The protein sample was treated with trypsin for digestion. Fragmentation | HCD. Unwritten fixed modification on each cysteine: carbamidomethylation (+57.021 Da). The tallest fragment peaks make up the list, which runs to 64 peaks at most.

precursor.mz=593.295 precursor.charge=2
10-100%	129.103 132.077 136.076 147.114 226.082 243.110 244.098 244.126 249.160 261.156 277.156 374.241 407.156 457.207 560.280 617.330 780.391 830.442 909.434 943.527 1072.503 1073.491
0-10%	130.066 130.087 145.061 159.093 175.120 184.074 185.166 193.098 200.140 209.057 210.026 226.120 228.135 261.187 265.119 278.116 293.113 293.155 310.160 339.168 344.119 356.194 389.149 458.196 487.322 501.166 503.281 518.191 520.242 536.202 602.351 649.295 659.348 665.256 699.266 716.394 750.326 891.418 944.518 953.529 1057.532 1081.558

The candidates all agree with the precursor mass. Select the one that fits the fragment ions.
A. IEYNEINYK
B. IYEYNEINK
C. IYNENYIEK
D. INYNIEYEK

Best fit: B

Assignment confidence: near certain
Annotated peaks: [(147.114, "y1"), (261.156, "y2"), (374.241, "y3"), (503.281, "y4"), (617.330, "y5"), (780.391, "y6"), (909.434, "y7"), (1072.503, "y8"), (277.156, "b2"), (129.103, "y1-H2O"), (130.087, "y1-NH3"), (891.418, "y7-H2O"), (249.160, "a2"), (200.140, "internal-IN-CO"), (228.135, "internal-IN"), (265.119, "internal-YE-CO"), (278.116, "internal-YN"), (293.113, "internal-YE"), (389.149, "internal-EYN-H2O"), (407.156, "internal-EYN"), (520.242, "internal-YNEI"), (536.202, "internal-EYNE"), (136.076, "immonium Y")]
Another precursor seems to contribute: NQINNDLINK (2+, m/z 593.32): b2 243.110, b3 356.194, y4 487.322, y5 602.351, y6 716.394, y7 830.442, y8 943.527